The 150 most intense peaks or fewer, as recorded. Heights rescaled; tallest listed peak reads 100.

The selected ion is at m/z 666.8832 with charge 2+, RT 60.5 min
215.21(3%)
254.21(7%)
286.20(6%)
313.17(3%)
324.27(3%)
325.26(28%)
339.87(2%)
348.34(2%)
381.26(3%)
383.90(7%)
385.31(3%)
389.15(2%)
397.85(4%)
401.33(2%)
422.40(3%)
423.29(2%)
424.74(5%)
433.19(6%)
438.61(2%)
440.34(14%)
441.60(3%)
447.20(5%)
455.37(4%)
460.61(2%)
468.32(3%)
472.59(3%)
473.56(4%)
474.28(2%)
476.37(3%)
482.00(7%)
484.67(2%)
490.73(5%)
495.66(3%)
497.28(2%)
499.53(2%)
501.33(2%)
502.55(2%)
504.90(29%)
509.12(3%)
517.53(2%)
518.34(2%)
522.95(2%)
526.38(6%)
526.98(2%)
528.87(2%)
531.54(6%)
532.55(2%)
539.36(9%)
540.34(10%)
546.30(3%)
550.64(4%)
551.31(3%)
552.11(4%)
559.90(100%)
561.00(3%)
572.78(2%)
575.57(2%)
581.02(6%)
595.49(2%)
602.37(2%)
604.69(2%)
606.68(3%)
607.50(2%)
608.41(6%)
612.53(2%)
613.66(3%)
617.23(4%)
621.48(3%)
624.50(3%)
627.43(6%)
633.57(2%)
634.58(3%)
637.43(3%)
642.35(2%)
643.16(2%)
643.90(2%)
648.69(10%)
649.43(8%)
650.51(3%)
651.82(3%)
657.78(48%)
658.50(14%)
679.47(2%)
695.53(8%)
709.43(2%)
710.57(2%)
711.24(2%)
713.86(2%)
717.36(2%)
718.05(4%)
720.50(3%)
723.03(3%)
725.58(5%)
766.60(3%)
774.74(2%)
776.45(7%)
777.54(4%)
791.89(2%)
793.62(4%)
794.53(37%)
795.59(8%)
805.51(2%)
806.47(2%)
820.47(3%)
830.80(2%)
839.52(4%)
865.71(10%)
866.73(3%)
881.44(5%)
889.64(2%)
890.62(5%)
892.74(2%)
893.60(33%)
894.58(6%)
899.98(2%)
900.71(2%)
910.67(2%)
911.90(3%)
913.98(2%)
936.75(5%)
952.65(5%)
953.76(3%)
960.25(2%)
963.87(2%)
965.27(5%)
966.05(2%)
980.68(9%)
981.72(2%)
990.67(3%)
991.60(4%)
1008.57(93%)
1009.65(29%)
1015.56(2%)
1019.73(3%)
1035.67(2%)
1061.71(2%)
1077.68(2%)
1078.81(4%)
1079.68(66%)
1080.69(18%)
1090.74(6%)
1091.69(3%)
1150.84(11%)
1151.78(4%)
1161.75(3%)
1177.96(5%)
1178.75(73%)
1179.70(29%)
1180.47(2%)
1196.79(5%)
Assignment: VDR[+10.0083]LNSVVDAVK[+8.0142] (99%)
Mods: a heavy SILAC label on R3 and a heavy SILAC label on K12; Elemental formula: C44[13C]12H99N11[15N]6O19; Precursor error: -0.7 ppm; Matched intensity: 63%; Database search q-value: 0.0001; Protein: UPF0478 protein SAV1739 (SAV1739, Q99TC5); Order taken from the database: V1-D2
Annotated peaks:
254.21: y2
325.26: y3
440.34: y4
539.36: y5
725.58: y7
839.52: y8
952.65: y9
559.90: y10++
215.21: b2
381.26: b3
608.41: b5
695.53: b6
794.53: b7
893.60: b8
1008.57: b9
504.90: b9++
1079.68: b10
540.34: b10++
1178.75: b11
621.48: y6-NH3
476.37: b4-H2O
990.67: b9-H2O
991.60: b9-NH3
1061.71: b10-H2O
980.68: a9
657.78: p-H2O++
795.59: b7 isotope
894.58: b8 isotope
953.76: y9 isotope
1009.65: b9 isotope
1080.69: b10 isotope
1179.70: b11 isotope

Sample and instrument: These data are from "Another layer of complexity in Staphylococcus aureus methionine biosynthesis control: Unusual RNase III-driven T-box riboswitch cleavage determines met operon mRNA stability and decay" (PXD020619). The sample derives from Staphylococcus aureus subsp. aureus str. Newman. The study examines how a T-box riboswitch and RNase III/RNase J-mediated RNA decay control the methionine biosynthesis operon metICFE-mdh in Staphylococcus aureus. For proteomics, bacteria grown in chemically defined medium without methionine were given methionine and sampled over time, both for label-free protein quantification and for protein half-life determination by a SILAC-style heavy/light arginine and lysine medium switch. Proteins were subjected to digestion with trypsin. The experiment used CID for fragmentation. Fragment tolerance: 0.5 m/z.